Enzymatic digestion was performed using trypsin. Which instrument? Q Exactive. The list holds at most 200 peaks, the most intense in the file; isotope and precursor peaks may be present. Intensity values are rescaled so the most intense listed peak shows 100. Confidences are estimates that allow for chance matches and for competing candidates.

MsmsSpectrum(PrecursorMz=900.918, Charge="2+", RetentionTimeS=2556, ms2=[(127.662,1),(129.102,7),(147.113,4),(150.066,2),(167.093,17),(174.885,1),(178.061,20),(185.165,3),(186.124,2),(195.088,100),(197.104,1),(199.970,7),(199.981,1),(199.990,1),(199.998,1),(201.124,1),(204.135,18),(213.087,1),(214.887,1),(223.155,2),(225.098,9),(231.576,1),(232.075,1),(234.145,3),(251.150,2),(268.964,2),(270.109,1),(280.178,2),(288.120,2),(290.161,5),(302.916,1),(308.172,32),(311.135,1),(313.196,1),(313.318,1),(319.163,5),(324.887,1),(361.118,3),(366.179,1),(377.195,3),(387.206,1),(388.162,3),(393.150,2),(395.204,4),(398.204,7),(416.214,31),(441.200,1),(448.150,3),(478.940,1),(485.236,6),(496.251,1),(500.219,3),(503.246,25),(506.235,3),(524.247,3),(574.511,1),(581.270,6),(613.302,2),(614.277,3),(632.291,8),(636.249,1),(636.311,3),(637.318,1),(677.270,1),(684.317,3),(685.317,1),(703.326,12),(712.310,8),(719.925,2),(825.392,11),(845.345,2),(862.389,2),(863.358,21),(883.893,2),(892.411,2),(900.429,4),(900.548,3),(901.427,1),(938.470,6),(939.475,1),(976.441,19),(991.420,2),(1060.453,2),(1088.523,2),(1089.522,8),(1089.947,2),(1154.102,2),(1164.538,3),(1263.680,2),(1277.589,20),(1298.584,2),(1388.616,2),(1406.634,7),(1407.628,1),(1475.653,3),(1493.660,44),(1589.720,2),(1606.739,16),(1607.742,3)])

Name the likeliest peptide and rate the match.
GHISEGMLLC(+57.02)AESPDGK
ID confidence: confident, 99%

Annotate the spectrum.
| m/z | ion |
|---|---|
| 129.102 | y1-H2O |
| 147.113 | y1 |
| 167.093 | a2 |
| 186.124 | y2-H2O |
| 195.088 | b2 |
| 201.124 | int(IS) |
| 204.135 | y2 |
| 213.087 | int(PD) |
| 223.155 | int(HI-CO) |
| 232.075 | int(C(+57.02)A) |
| 251.150 | int(HI) |
| 270.109 | int(PDG) |
| 280.178 | a3 |
| 288.120 | int(AES) |
| 290.161 | b3-H2O |
| 308.172 | b3 |
| 319.163 | y3 |
| 361.118 | int(C(+57.02)AE) |
| 377.195 | b4-H2O |
| 387.206 | int(LLC(+57.02)) |
| 395.204 | b4 |
| 398.204 | y4-H2O |
| 416.214 | y4 |
| 448.150 | int(C(+57.02)AES) |
| 485.236 | y5-H2O |
| 496.251 | a5 |
| 503.246 | y5 |
| 506.235 | b5-H2O |
| 524.247 | b5 |
| 581.270 | b6 |
| 614.277 | y6-H2O |
| 632.291 | y6 |
| 684.317 | a7 |
| 685.317 | a7 isotope |
| 703.326 | y7 |
| 712.310 | b7 |
| 825.392 | b8 |
| 845.345 | y8-H2O |
| 863.358 | y8 |
| 892.411 | precursor-NH3^2 |
| 938.470 | b9 |
| 939.475 | b9 isotope |
| 976.441 | y9 |
| 1089.522 | y10 |
| 1277.589 | y12 |
| 1298.584 | b12 |
| 1388.616 | y13-H2O |
| 1406.634 | y13 |
| 1407.628 | y13 isotope |
| 1475.653 | y14-H2O |
| 1493.660 | y14 |
| 1589.720 | y15-NH3 |
| 1606.739 | y15 |
| 1607.742 | y15 isotope |

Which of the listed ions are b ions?
b2, b3, b4, b5, b6, b7, b8, b9 and b12.